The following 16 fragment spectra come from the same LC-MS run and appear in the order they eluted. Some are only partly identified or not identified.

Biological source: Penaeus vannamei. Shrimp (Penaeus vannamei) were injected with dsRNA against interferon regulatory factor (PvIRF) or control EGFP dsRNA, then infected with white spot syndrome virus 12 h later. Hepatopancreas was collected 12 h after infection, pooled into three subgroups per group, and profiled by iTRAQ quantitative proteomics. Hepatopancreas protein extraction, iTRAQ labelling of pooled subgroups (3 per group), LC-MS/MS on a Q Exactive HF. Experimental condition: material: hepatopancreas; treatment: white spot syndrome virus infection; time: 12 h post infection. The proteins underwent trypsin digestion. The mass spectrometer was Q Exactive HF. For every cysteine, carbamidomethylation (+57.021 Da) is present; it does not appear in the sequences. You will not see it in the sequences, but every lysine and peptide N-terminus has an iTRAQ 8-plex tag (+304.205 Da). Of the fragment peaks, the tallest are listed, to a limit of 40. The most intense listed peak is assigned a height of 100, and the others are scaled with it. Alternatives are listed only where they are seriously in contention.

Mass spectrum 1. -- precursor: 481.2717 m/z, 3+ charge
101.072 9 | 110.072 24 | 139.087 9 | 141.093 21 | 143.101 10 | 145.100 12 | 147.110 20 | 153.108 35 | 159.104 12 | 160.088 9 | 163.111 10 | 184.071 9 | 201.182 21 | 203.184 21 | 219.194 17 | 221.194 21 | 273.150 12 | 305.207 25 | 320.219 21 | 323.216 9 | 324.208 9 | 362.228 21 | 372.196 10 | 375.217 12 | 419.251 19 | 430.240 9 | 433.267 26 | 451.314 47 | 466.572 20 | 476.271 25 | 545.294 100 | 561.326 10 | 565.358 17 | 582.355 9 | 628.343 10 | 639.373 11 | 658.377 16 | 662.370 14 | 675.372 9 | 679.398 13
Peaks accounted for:
* 451.314 = y1
* 582.355 = y2
* 433.267 = b1
* 561.326 = b2
* 675.372 = b3
* 101.072 = immonium Q
Peptide call: QQNANMK
Reliability: probable
Alternative assignments: none close

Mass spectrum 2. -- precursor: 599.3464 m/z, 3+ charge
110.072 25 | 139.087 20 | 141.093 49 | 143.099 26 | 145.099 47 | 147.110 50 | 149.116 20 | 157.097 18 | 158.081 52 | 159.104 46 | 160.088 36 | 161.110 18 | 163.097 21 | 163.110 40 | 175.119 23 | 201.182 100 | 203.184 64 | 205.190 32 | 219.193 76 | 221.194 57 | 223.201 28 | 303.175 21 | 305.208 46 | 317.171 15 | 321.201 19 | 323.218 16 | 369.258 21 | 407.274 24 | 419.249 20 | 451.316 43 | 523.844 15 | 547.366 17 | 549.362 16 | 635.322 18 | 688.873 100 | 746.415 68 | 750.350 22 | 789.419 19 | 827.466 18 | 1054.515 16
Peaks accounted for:
* 451.316 = y1
* 523.844 = y3^2
* 419.249 = b1
* 635.322 = b3
* 750.350 = b4
* 305.208 = intact tag
Peptide call: NTDDKYK
Reliability: probable
Alternative assignments: none close

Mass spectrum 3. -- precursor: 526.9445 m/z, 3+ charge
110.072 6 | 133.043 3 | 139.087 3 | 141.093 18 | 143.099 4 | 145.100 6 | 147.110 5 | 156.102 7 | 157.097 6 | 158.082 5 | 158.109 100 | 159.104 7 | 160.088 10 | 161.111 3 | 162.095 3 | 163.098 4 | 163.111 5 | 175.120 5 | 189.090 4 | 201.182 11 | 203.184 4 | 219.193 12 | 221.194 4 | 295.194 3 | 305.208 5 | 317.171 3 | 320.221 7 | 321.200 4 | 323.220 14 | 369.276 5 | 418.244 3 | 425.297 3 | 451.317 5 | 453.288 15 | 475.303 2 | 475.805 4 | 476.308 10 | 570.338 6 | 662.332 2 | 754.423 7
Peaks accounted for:
* 175.120 = y1
* 570.338 = y5
* 754.423 = y7
* 133.043 = immonium C(cam)
Peptide call: VSCSSPSPGQLR
Reliability: probable
Alternative assignments: none close

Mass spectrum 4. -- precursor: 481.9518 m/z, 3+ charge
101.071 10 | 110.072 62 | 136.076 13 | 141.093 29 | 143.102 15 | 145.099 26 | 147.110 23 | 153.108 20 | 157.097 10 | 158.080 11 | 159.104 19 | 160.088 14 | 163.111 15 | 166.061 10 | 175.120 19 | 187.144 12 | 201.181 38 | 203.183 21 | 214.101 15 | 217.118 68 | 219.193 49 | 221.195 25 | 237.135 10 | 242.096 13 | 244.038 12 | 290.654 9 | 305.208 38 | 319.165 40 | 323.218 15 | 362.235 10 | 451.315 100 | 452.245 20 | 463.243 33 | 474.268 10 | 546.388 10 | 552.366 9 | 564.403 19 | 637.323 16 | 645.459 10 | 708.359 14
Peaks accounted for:
* 451.315 = y1
* 564.403 = y2
* 452.245 = b1
* 637.323 = b3
* 708.359 = b4
* 546.388 = y2-H2O
* 101.071 = immonium Q
* 305.208 = intact tag
Peptide call: M[Oxidation]QGAATIK
Reliability: secure
Alternative assignments: none close

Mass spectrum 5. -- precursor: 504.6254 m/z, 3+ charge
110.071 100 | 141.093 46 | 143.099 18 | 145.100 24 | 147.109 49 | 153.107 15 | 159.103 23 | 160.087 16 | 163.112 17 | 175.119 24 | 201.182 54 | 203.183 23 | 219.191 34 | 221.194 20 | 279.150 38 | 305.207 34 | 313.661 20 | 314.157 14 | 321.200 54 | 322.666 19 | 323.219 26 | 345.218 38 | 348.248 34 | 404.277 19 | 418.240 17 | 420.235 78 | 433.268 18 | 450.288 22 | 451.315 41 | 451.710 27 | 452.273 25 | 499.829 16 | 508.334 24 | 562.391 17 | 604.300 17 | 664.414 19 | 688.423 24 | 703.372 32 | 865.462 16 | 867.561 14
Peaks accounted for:
* 451.315 = y1
* 508.334 = y2
* 433.268 = b1
Peptide call: QQSLGDAGK
Reliability: probable
Alternative assignments: none close

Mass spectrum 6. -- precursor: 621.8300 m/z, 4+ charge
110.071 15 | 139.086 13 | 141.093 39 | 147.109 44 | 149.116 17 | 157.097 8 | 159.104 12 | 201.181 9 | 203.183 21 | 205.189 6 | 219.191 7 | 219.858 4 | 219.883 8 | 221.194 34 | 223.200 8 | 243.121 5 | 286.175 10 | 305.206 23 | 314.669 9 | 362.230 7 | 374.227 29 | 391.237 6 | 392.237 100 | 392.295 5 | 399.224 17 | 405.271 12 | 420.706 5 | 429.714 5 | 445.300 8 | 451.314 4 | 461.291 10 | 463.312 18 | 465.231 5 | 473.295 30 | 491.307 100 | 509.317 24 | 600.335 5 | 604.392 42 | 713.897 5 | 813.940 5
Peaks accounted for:
* 461.291 = y5^2
* 600.335 = y7^2
* 713.897 = y10^2
* 813.940 = y12^2
* 362.230 = b1
* 314.669 = b3^2
* 429.714 = b5^2
* 465.231 = b6^2
* 420.706 = b5-H2O^2
* 110.071 = immonium H
Peptide call: GEHTEAEGGIYDISNKR
Reliability: probable
Alternative assignments: none close

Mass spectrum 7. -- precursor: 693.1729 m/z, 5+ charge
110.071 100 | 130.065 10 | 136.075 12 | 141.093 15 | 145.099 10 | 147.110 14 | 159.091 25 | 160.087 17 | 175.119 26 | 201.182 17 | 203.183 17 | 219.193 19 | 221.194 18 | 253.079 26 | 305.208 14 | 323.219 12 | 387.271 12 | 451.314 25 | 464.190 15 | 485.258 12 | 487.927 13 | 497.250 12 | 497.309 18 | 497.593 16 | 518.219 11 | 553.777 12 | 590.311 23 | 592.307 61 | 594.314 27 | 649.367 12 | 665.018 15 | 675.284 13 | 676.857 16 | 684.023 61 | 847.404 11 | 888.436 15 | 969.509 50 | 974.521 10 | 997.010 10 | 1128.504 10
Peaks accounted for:
* 175.119 = y1
* 969.509 = y8
* 485.258 = y8^2
* 676.857 = b7^2
* 665.018 = b12^3
* 110.071 = immonium H
* 136.075 = immonium Y
Peptide call: GCGPEKDHVYLQLHHLPQEQLAQR
Reliability: uncertain
Alternative assignments: none close

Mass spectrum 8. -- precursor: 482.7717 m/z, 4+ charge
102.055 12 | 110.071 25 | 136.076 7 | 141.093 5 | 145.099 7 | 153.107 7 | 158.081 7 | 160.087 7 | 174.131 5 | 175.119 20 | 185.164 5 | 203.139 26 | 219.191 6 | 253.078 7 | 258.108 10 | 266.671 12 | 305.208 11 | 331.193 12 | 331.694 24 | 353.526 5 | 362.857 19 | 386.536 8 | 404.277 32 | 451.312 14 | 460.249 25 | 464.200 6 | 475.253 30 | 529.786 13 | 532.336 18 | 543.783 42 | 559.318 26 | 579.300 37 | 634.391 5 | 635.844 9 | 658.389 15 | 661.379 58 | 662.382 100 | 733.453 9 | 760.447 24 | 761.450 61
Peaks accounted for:
* 175.119 = y1
* 460.249 = y4
* 559.318 = y5
* 658.389 = y6
* 475.253 = b5^2
* 543.783 = b6^2
* 362.857 = b6^3
* 579.300 = b7^2
* 386.536 = b7^3
* 635.844 = b8^2
* 102.055 = immonium E
* 110.071 = immonium H
Peptide call: DRPFEHALVVGIDR
Reliability: secure
Alternative assignments: none close

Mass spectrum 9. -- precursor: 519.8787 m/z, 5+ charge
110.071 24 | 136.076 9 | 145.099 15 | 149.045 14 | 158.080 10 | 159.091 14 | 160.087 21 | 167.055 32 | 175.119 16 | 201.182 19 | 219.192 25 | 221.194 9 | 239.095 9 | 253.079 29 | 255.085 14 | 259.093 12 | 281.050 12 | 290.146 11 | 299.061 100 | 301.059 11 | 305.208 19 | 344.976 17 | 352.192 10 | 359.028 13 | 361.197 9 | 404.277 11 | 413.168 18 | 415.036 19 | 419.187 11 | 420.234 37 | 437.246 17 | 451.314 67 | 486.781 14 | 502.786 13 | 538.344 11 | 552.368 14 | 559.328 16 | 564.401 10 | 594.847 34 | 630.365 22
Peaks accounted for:
* 175.119 = y1
* 352.192 = b4^2
* 437.246 = b6^2
* 486.781 = b7^2
* 110.071 = immonium H
Peptide call: GFGHIGVMVPDVDKACER
Reliability: uncertain
Alternative assignments: none close

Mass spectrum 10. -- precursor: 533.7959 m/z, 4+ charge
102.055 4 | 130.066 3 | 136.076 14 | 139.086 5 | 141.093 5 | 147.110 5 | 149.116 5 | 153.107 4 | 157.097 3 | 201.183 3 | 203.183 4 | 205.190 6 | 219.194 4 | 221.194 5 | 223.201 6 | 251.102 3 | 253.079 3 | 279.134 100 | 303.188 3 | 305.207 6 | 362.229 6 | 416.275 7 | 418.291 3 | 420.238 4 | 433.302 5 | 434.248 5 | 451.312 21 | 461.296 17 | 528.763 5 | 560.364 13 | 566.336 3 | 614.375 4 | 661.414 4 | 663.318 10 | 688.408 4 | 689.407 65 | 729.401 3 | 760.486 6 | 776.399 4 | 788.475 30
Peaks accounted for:
* 451.312 = y1
* 614.375 = y2
* 729.401 = y3
* 434.248 = b1
* 663.318 = b4
* 776.399 = b5
* 433.302 = y1-H2O
* 136.076 = immonium Y
* 305.207 = intact tag
Peptide call: EGGDLNTTVLVDYK
Reliability: probable
Alternative assignments: none close

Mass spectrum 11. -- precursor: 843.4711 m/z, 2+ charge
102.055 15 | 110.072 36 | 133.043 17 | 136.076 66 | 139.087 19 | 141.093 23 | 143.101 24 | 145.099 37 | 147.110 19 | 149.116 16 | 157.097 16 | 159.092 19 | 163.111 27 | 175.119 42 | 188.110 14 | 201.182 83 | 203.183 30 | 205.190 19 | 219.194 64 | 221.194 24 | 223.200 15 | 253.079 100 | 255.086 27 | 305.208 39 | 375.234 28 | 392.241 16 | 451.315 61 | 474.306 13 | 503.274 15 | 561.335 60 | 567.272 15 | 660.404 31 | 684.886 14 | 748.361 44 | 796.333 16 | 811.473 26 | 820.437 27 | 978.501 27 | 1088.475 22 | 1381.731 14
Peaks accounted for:
* 451.315 = y1
* 567.272 = b2
* 503.274 = b2-CH4SO
* 811.473 = precursor-CH4SO^2
* 102.055 = immonium E
Peptide call: M[Oxidation]DALENQLK
Reliability: probable
Alternative assignments: none close

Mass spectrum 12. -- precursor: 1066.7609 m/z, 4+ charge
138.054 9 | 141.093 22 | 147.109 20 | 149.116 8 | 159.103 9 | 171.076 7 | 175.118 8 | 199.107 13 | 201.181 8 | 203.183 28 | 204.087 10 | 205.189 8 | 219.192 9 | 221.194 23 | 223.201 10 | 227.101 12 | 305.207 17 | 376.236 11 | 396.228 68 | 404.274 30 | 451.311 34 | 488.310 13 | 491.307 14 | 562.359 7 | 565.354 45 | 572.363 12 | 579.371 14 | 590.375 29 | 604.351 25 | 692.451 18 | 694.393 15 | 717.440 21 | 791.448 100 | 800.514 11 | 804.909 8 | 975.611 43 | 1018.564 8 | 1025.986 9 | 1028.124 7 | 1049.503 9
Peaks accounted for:
* 451.311 = y1
* 565.354 = y3
* 694.393 = y4
* 791.448 = y5
* 396.228 = y5^2
* 1018.564 = y8
* 404.274 = b1
* 491.307 = b2
* 590.375 = b3
* 800.514 = b5
* 572.363 = b3-H2O
* 1025.986 = b16-NH3^2
* 199.107 = PE-CO internal
* 227.101 = PE internal
* 305.207 = intact tag
Peptide call: VSVPIVSDDECRDAYGQSDIEDSMICAGVPEGGK
Reliability: probable
Alternative assignments: none close

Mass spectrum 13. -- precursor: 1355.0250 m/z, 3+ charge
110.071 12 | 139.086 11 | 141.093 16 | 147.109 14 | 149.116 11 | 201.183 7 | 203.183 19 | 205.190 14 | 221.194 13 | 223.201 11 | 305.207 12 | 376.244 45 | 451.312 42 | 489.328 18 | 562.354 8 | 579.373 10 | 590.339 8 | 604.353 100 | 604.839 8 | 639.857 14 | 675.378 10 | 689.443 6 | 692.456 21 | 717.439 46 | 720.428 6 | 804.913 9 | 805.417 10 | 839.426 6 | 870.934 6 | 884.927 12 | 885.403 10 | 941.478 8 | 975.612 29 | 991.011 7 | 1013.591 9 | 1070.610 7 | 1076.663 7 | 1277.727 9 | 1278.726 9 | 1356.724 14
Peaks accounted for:
* 451.312 = y1
* 579.373 = y2
* 692.456 = y3
* 975.612 = y6
* 1076.663 = y7
* 1277.727 = y10
* 376.244 = b1
* 489.328 = b2
* 604.353 = b3
* 717.439 = b4
* 1013.591 = b7
* 1070.610 = b8
* 1278.726 = b10
* 639.857 = b10^2
* 675.378 = b11^2
* 804.913 = b14^2
* 884.927 = b15^2
* 941.478 = b16^2
* 991.011 = b17^2
* 562.354 = y2-NH3
* 689.443 = a4
* 110.071 = immonium H
* 805.417 = b14^2 iso1
Peptide call: AIDIPAQGHAASGDCIVSGWGTTSEGGSTPSVLQK
Reliability: secure
Alternative assignments: none close

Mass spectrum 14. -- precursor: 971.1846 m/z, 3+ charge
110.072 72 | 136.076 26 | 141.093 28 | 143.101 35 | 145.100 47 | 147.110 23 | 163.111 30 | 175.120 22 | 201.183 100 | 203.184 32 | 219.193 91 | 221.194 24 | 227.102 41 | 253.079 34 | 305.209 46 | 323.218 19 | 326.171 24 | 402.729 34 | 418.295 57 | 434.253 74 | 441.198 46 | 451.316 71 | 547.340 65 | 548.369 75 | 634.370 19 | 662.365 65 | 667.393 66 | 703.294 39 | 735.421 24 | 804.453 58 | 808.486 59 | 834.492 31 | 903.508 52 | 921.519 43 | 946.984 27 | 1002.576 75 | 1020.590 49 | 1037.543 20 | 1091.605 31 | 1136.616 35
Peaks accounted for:
* 451.316 = y1
* 667.393 = y3
* 804.453 = y4
* 402.729 = y4^2
* 1091.605 = y7
* 946.984 = y14^2
* 903.508 = b6-NH3
* 1002.576 = b7-NH3
* 326.171 = VPE internal
* 441.198 = PEVD internal
* 703.294 = PEVDFD internal
* 110.072 = immonium H
Peptide call: QISTVSVPEVDFDVSSLHSEK
Reliability: probable
Alternative assignments: none close

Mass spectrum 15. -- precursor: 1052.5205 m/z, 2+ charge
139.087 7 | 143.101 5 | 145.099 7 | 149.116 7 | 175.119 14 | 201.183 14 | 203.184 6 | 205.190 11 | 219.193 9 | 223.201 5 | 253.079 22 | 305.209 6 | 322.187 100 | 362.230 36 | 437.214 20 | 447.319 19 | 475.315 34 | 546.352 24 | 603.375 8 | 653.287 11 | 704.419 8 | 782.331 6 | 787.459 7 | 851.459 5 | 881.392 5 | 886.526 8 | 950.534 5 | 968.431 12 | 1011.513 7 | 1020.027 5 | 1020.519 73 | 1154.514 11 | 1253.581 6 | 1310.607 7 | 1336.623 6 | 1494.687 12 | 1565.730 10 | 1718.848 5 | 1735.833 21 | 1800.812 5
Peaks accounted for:
* 175.119 = y1
* 322.187 = y2
* 437.214 = y3
* 653.287 = y5
* 782.331 = y6
* 881.392 = y7
* 968.431 = y8
* 1154.514 = y9
* 1253.581 = y10
* 362.230 = b1
* 475.315 = b2
* 546.352 = b3
* 603.375 = b4
* 704.419 = b5
* 851.459 = b6
* 950.534 = b7
* 1336.623 = y11-CH4SO
* 1494.687 = y13-CH4SO
* 1565.730 = y14-CH4SO
* 787.459 = b6-CH4SO
* 886.526 = b7-CH4SO
* 1718.848 = b14-CH4SO
* 447.319 = a2
* 1020.519 = precursor-CH4SO^2
Peptide call: GLAGTM[Oxidation]VWSVETDDFR
Reliability: secure
Alternative assignments: none close

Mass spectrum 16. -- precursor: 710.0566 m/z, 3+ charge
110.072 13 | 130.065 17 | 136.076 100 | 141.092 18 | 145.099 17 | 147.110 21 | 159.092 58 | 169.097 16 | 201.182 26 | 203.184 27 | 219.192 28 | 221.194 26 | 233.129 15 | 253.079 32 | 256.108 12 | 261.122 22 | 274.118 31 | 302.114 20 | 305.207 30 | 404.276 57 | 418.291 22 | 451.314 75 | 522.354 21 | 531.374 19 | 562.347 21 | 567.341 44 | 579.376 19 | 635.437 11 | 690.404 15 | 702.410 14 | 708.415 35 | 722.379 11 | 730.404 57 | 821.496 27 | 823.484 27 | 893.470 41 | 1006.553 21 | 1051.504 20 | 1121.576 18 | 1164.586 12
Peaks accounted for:
* 451.314 = y1
* 579.376 = y2
* 708.415 = y3
* 821.496 = y4
* 404.276 = b1
* 567.341 = b2
* 730.404 = b3
* 893.470 = b4
* 1006.553 = b5
* 1121.576 = b6
* 562.347 = y2-NH3
* 690.404 = y3-H2O
* 702.410 = a3
* 274.118 = DW-CO internal
* 302.114 = DW internal
* 136.076 = immonium Y
* 159.092 = immonium W
Peptide call: VYYYLDWIEQK
Reliability: secure
Alternative assignments: none close